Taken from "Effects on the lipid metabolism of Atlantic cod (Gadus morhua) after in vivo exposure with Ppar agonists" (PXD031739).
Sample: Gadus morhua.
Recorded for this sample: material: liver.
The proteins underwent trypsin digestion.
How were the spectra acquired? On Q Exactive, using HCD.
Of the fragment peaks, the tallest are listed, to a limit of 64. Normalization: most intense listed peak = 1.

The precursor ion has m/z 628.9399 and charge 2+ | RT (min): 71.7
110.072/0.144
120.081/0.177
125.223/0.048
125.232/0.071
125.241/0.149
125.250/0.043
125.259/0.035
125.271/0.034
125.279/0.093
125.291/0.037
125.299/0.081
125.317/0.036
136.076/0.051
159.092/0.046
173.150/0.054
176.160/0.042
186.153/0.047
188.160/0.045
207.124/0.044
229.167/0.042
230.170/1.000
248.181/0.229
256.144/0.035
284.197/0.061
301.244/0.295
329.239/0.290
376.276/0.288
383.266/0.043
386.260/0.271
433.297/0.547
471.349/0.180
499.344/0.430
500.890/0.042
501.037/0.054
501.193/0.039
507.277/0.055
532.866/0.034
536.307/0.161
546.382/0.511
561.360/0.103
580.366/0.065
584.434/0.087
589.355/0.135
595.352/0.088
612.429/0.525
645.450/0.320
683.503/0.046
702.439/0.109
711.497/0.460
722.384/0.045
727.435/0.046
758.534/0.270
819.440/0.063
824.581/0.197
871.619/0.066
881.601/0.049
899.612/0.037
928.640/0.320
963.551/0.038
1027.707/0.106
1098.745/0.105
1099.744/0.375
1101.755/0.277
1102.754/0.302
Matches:
* [TMT6plex]-VGLLVIGK[TMT6plex] [0.99]
Modifications: a TMT 6/10/11-plex tag on the N-terminus and a TMT 6/10/11-plex tag on K8
Formula: C54[13C]8H111N11[15N]2O13
Precursor error: +1.5 ppm
Protein's organism: Gadus morhua
Stretches of unproven order: none
Annotated peaks:
110.072/0.144 [?]
120.081/0.177 [?]
125.223/0.048 [?]
125.232/0.071 [?]
125.241/0.149 [?]
125.250/0.043 [?]
125.259/0.035 [?]
125.271/0.034 [?]
125.279/0.093 [?]
125.291/0.037 [?]
125.299/0.081 [?]
125.317/0.036 [?]
136.076/0.051 [?]
159.092/0.046 [?]
173.150/0.054 [?]
176.160/0.042 [?]
186.153/0.047 [?]
188.160/0.045 [?]
207.124/0.044 [?]
229.167/0.042 [?]
230.170/1.000 [whole tag]
248.181/0.229 [?]
256.144/0.035 [?]
284.197/0.061 [int GLL]
301.244/0.295 [a1]
329.239/0.290 [b1]
376.276/0.288 [y1]
383.266/0.043 [int GLLV]
386.260/0.271 [b2]
433.297/0.547 [y2]
471.349/0.180 [a3]
499.344/0.430 [b3]
500.890/0.042 [?]
501.037/0.054 [?]
501.193/0.039 [?]
507.277/0.055 [?]
532.866/0.034 [?]
536.307/0.161 [?]
546.382/0.511 [y3]
561.360/0.103 [?]
580.366/0.065 [?]
584.434/0.087 [a4]
589.355/0.135 [?]
595.352/0.088 [?]
612.429/0.525 [b4]
645.450/0.320 [y4]
683.503/0.046 [a5]
702.439/0.109 [?]
711.497/0.460 [b5]
722.384/0.045 [?]
727.435/0.046 [?]
758.534/0.270 [y5]
819.440/0.063 [?]
824.581/0.197 [b6]
871.619/0.066 [y6]
881.601/0.049 [b7]
899.612/0.037 [?]
928.640/0.320 [y7]
963.551/0.038 [?]
1027.707/0.106 [?]
1098.745/0.105 [?]
1099.744/0.375 [?]
1101.755/0.277 [?]
1102.754/0.302 [?]